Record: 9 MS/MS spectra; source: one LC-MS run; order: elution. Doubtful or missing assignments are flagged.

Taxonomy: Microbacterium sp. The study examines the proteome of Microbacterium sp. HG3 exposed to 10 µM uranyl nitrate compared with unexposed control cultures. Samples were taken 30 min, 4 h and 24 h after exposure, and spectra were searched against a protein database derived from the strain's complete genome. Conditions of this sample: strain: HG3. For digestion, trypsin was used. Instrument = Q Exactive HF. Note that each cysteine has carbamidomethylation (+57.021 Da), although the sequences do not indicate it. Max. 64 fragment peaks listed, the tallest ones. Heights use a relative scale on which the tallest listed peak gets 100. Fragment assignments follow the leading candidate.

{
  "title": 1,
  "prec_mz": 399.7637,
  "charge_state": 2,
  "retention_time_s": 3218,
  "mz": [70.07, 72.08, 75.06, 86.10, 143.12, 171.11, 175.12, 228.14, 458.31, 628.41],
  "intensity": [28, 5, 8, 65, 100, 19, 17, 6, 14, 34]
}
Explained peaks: 72.08 [Imm-V], 86.10 [Imm-L/I], 143.12 [a2], 171.11 [b2], 175.12 [y1], 228.14 [b3], 458.31 [y4], 628.41 [y6]
Best match: GIGLALVR - uncertain, 45%; else GLGLALVR - outside chance, 10%; else GLGLAIVR - outside chance, 10%; else GLGLVIAR - outside chance, 10%

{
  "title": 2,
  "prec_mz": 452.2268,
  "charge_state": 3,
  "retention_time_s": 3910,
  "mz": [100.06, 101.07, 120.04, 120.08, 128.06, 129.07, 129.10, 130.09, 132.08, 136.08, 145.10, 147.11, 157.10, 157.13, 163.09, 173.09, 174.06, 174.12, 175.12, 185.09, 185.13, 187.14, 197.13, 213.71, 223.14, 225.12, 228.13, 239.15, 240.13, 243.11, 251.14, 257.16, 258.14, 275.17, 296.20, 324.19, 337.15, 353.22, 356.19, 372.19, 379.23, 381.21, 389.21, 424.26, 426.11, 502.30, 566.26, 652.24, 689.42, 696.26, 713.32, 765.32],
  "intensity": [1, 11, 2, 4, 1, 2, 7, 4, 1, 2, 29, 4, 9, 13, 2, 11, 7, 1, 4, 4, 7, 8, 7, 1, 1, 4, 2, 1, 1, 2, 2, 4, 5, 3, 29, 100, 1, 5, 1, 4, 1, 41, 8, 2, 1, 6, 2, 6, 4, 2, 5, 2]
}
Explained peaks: 101.07 [a2], 120.08 [Imm-F], 129.07 [b2], 129.10 [y1-H2O], 130.09 [y1-NH3], 147.11 [y1], 228.13 [b3], 257.16 [y3-H2O], 258.14 [y3-NH3], 275.17 [y3]
Best match: GAVEFEGTAAFAGK - outside chance, 30%

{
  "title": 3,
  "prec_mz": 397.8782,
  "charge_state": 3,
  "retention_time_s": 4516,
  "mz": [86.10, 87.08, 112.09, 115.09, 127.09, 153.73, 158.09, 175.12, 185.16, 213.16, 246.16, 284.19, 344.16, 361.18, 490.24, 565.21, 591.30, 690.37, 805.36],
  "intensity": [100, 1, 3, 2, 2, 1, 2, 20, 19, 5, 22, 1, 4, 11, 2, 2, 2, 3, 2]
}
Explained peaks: 112.09 [Imm-R-NH3], 158.09 [y1-NH3], 175.12 [y1], 246.16 [y2], 344.16 [y3-NH3], 361.18 [b4]
Best match: AFAAGRKEDAR - favoured, 70%

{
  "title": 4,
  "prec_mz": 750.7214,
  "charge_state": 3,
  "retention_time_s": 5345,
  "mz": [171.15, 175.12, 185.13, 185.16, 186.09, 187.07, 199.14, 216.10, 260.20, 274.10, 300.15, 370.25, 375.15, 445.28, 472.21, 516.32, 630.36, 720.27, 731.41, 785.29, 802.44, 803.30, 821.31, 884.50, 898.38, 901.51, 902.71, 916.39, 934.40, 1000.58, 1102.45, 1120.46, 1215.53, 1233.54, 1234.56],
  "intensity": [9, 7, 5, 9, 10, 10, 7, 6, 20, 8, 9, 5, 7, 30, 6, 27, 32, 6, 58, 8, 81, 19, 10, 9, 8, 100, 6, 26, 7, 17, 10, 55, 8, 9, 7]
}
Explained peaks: none
Best match: not identified

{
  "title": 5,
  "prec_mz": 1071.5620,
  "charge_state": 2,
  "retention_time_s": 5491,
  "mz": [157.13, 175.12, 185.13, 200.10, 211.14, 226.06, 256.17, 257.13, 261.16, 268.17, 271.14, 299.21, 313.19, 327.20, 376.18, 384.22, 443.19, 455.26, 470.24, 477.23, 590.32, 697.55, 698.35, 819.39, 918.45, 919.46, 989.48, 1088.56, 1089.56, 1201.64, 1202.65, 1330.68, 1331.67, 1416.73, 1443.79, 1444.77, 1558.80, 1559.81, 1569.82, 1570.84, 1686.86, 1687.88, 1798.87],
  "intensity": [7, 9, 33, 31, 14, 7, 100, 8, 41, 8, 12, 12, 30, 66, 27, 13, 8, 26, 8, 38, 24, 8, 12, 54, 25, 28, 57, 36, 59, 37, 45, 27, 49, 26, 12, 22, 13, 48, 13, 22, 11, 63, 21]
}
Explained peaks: none
Best match: no reliable match
A peptide near this m/z would explain some peaks: AALAQGADLEIVAVNDLTDNK (2+, m/z 1071.06): 256.17 [b3], 261.16 [y2], 327.20 [b4], 376.18 [y3], 455.26 [b5], 477.23 [y4], 590.32 [y5], 698.35 [b8], 819.39 [y7], 918.45 [y8], 1088.56 [y10], 1201.64 [y11], 1330.68 [y12], 1558.80 [y14], 1686.86 [y16]

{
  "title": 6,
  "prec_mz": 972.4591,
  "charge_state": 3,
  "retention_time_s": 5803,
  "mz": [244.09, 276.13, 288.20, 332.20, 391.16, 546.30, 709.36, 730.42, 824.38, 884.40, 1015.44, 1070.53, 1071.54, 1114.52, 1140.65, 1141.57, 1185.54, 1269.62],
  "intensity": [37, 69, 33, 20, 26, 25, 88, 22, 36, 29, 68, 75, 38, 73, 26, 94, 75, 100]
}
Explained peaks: 244.09 [internal-QD], 276.13 [internal-FQ], 288.20 [y2], 391.16 [internal-FQD], 546.30 [y5], 709.36 [y6], 824.38 [y7], 884.40 [b9], 1015.44 [b10], 1070.53 [y9], 1114.52 [b11], 1141.57 [y10], 1185.54 [b12], 1269.62 [y12]
Best match: ASM[+15.9949]AAHVEAMVAFQDAGAAVFDYGNSIR - favoured, 80%; else ESM[+15.9949]AAHVAAMVAFQDAGAAVFDYGNSIR - outside chance, 10%

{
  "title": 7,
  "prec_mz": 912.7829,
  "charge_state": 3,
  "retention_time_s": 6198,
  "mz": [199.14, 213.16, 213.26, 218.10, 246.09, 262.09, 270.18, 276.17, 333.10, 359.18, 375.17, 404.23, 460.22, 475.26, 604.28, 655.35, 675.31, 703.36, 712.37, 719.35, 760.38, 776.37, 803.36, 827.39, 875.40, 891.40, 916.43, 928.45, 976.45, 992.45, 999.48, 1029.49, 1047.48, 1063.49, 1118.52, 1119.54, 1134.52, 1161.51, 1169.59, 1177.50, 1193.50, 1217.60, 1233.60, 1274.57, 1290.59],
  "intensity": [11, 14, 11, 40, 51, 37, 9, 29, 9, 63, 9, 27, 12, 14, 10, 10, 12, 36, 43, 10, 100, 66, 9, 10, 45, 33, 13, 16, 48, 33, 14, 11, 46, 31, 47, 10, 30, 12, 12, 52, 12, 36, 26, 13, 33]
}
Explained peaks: none
Best match: not identified
A peptide near this m/z would explain some peaks: NMITGAAQM[+15.9949]DGAILVVAATDGPM[+15.9949]AQTR (3+, m/z 912.45): 246.09 [b2], 276.17 [y2], 359.18 [b3], 404.23 [y3], 460.22 [b4], 475.26 [y4], 719.35 [y6], 776.37 [y7], 891.40 [y8], 992.45 [y9], 1063.49 [y10], 1134.52 [y11], 1177.50 [b12], 1290.59 [b13]

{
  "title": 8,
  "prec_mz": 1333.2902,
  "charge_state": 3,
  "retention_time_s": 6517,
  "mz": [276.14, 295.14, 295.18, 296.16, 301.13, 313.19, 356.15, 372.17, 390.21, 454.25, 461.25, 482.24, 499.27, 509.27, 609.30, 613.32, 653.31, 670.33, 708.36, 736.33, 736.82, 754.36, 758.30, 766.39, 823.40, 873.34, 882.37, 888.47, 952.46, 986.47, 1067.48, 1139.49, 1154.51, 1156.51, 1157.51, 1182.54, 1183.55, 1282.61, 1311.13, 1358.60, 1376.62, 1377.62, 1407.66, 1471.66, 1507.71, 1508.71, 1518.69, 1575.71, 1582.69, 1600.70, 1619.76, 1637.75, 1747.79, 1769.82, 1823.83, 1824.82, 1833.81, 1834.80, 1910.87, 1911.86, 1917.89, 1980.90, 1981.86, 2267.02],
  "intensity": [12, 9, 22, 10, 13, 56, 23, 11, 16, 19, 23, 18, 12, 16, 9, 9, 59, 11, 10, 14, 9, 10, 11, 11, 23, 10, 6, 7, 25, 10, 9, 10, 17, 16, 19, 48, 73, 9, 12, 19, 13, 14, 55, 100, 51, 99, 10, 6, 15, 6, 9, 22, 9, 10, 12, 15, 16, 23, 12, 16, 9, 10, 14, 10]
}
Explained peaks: none
Best match: no peptide assigned
A peptide near this m/z would explain some peaks: QIAWNGLGYEEDPAGSLTLFSFQPGYSDSM[+15.9949]KEAGWK (3+, m/z 1332.62): 313.19 [b3], 390.21 [y3], 461.25 [y4], 499.27 [b4], 670.33 [b6], 952.46 [y8], 1067.48 [y9], 1154.51 [y10], 1471.66 [y13], 1833.81 [y16]

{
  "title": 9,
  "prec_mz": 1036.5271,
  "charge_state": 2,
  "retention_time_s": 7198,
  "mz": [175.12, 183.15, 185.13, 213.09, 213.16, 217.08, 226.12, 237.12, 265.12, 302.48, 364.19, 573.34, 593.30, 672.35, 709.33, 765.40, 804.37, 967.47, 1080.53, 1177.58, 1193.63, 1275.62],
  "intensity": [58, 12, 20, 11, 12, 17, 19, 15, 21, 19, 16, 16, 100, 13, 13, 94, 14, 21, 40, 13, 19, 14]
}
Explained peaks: none
Best match: unidentified